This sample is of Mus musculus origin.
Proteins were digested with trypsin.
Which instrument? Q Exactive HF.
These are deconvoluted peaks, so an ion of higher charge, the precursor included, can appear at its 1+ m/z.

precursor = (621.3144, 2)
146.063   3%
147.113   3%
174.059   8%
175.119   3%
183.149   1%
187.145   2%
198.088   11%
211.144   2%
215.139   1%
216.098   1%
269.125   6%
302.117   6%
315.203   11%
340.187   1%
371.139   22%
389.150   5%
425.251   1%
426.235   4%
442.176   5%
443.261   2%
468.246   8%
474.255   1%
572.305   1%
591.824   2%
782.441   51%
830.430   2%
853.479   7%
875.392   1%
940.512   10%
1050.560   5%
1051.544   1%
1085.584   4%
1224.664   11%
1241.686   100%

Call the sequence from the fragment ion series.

Precursor m/z 621.3144, charge 2+, neutral mass 1240.614 Da.

Beginning at water plus a proton (19.018), read the y ions from the C-terminus:
y1 147.113: +128.095 = K
y3 315.203: +168.090 = possibly A + P
y4 443.261: +128.058 = Q
y5 572.305: +129.044 = E
y7 782.441: +210.136 = possibly L/I + P
y8 853.479: +71.038 = A
y9 940.512: +87.033 = S
Remainder from the last y ion to MH+: 301.11 = possibly D + W

b ions in order from the N-terminus, measured from a proton (1.007):
b1 174.059: +173.052 = M with the terminal +42.01
b2 302.117: +128.058 = Q
b3 389.150: +87.033 = S

These steps get as far as [Acetyl]-MQSA<gap 210.136>EQ<gap 168.090>K, leaving the gaps open.

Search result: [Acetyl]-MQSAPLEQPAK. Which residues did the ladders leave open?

210.136 = PL (calculated 210.137)
168.090 = PA (calculated 168.090)
The peptide's calculated mass is 1240.612 Da.

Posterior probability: 99%
Peak annotations:
147.113,y1
315.203,y3
443.261,y4
572.305,y5
782.441,y7
853.479,y8
940.512,y9
174.059,b1
302.117,b2
389.150,b3
425.251,y4-H2O
426.235,y4-NH3
1050.560,y10-H2O
1051.544,y10-NH3
371.139,b3-H2O
442.176,b4-H2O
146.063,a1
183.149,int PL-CO
198.088,int QS-H2O
211.144,int PL
216.098,int QS
340.187,int PLE
468.246,int PLEQ